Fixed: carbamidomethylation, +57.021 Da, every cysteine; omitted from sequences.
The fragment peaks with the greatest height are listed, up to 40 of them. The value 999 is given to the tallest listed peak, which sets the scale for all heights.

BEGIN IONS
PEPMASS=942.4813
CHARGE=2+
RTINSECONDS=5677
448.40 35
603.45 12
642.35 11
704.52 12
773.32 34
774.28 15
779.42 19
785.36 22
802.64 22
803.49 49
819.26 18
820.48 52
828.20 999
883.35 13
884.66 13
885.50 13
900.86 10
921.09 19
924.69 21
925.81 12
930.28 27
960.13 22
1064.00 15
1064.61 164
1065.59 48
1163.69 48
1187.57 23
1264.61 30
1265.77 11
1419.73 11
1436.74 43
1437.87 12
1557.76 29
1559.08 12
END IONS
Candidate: DNPPPVTVPYQDIPGFK
Reliability: very likely, 90%
Modified residues: none
Chemical formula: C88H130N20O26
Monoisotopic mass: 1882.9465 Da
Mass error: +0.8 ppm
Cleavages seen: 6 of 16
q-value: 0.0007
Protein match: Purine nucleoside phosphorylase (PNP1, Q05788)
Neutral mass: 1882.948 Da
Order not fixed by the main ion series: D1-N2, P4-V6, P9-I13, P14-K17
Ion assignments:
- y4, 448.40
- y9, 1064.61
- y10 +V, 1163.69
- y11 +T, 1264.61
- y14 +PPV, 1557.76
- y15++ +P, 828.20
- b8, 820.48
- b13, 1436.74
- b8-H2O, 802.64
- b8-NH3, 803.49
- b13-NH3, 1419.73
- y9 isotope, 1065.59
- y11 isotope, 1265.77
- b13 isotope, 1437.87

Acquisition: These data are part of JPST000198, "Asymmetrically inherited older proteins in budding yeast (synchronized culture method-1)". Sample origin: Saccharomyces cerevisiae. Sample conditions: material: daughter cells; treatment: alpha-factor synchronization; time: one cell cycle after G1 release; fraction: fraction 2. The digest was prepared with trypsin. Measurements were performed with LTQ Orbitrap as the instrument. Fragments were measured at unit resolution, so match them within 0.5 m/z.